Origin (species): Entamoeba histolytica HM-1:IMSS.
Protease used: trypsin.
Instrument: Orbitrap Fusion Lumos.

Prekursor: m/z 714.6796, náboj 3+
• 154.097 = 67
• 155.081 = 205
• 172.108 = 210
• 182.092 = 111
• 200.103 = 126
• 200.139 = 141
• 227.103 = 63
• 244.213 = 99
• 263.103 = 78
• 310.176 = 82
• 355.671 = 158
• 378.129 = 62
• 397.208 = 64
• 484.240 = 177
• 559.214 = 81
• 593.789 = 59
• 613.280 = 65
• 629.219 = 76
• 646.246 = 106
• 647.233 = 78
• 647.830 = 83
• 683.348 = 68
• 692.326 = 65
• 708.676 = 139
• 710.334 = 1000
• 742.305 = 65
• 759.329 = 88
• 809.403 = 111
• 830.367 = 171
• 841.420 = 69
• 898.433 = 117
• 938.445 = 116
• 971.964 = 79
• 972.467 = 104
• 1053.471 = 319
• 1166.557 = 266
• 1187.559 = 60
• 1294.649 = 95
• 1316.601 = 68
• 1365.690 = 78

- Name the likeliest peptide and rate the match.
  QAFDDSIAKLDEVPESSYK (very strong, 99%)

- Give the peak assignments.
  a2 172.108, b2-H2O 182.092, b2 200.103, int AK 200.139, int PE 227.103, int FD 263.103, y2 310.176, y6²⁺ 355.671, int FDD 378.129, y3 397.208, y4 484.240, b5-H2O 559.214, b11-H2O²⁺ 593.789, y5 613.280, b6-H2O 646.246, b6-NH3 647.233, y11²⁺ 647.830, y12²⁺ 683.348, y6-H2O 692.326, precursor-H2O³⁺ 708.676, y6 710.334, b7-H2O 759.329, y7 809.403, b8-H2O 830.367, y16²⁺ 898.433, y8 938.445, y17²⁺ 971.964, y17²⁺ 13C 972.467, y9 1053.471, y10 1166.557, b11-NH3 1187.559, y11 1294.649, b12-NH3 1316.601, y12 1365.690

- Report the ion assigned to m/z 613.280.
  m/z 613.280 is identified as y5, representing the last 5 residues (ESSYK), charge 1+.

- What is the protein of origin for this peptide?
  14-3-3 protein 3 (EHI_006810, P42650), residues 198 to 216.

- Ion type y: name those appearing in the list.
  y2, y3, y4, y5, y6, y7, y8, y9, y10, y11, y12, y16 and y17.

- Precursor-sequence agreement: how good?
  Error +0.2 ppm vs. calculated m/z 714.6794.